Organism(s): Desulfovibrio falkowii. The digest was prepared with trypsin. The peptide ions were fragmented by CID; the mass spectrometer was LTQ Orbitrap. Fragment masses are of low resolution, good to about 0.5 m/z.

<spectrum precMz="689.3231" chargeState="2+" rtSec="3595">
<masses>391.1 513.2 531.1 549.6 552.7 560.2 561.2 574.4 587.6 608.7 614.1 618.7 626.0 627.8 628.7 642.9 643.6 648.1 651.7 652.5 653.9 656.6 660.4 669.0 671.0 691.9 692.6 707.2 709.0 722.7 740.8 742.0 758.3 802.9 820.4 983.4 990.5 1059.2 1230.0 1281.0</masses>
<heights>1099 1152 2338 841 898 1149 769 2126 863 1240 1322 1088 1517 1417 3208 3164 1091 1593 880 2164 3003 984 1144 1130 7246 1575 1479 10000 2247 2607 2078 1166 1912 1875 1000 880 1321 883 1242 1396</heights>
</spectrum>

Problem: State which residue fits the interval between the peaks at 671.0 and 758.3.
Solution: Observed 87.3, residue mass 87.0, matched to serine (S).

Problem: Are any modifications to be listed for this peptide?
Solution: Nope.

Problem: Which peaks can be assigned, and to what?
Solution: 531.1 y4-H2O, 671.0 b7, 707.2 y6, 758.3 b8, 820.4 y7, 990.5 y9

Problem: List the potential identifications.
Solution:
  NDTGGILSADQMR [0.98]